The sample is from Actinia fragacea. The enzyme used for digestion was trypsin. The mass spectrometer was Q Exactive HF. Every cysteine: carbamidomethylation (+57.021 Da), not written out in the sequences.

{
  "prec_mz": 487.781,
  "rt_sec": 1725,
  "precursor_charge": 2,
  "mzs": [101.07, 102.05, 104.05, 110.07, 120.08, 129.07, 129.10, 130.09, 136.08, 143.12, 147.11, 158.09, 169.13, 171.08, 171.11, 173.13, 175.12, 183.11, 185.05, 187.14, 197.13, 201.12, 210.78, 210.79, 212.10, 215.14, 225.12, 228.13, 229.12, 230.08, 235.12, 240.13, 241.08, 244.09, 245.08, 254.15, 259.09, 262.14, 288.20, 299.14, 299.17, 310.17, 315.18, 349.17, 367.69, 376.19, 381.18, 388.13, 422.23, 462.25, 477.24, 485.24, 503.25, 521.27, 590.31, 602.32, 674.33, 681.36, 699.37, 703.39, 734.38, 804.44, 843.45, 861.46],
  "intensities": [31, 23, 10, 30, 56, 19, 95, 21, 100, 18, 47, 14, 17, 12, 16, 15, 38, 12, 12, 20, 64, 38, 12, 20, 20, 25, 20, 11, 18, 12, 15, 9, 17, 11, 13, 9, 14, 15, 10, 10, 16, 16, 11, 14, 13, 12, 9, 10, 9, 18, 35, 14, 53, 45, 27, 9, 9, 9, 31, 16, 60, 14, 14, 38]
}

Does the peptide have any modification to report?
No, none.

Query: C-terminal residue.
The residue is lysine (K).

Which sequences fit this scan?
{"IGTLQISDK": 0.99}

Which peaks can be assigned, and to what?
101.07 → immonium Q
129.10 → y_1-18
130.09 → y_1-17
143.12 → a_2
147.11 → y_1
171.11 → b_2
254.15 → b_3-18
262.14 → y_2
349.17 → y_3
422.23 → y_8-18(2+)
462.25 → y_4
590.31 → y_5
703.39 → y_6
804.44 → y_7
843.45 → y_8-18
861.46 → y_8